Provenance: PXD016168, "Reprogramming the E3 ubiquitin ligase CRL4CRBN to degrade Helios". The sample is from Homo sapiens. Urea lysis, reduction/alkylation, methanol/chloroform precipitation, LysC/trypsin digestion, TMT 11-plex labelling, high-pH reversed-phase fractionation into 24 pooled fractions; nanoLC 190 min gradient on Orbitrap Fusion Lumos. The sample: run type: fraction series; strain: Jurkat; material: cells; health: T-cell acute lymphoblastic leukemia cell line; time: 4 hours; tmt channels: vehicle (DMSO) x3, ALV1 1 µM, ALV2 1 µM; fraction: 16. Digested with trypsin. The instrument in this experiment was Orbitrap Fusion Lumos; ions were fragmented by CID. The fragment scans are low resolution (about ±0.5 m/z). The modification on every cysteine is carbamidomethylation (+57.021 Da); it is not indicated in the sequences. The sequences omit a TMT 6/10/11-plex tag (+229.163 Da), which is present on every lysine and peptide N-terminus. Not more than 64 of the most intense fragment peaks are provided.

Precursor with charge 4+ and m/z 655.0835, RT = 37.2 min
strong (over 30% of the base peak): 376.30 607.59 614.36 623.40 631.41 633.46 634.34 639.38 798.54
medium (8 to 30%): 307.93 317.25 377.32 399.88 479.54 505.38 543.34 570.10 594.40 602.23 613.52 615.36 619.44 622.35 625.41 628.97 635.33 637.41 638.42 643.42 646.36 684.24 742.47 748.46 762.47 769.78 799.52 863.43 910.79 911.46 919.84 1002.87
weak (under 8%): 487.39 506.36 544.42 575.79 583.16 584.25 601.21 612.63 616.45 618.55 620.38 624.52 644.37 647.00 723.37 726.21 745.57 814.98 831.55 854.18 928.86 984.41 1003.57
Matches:
1. AQNAPSPGQSQADSSSLEQEK: fairly high
Theoretical neutral mass: 2616.3033 Da
Explained intensity: 36%
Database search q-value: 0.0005
From protein: Myotubularin-related protein 5 (SBF1, O95248)
Position in protein: 1224-1244
Protein's organism: Homo sapiens
Neutral mass: 2616.305 Da
Residues whose order the peaks leave open: A1-N3, P5-S6, P7-S10, Q11-A12, D13-L17
Ion assignments:
  376.30 y(1)
  505.38 y(2)
  633.46 y(3)
  317.25 y(3)(2+)
  762.47 y(4)
  726.21 y(11)(2+)
  910.79 y(15)(2+)
  1002.87 y(17)(2+)
  543.34 b(3)
  614.36 b(4)
  798.54 b(6)
  684.24 b(12)(2+)
  487.39 y(2)-H2O
  639.38 b(11)-H2O(2+)
  377.32 y(1) M+1
  506.36 y(2) M+1
  544.42 b(3) M+1
  799.52 b(6) M+1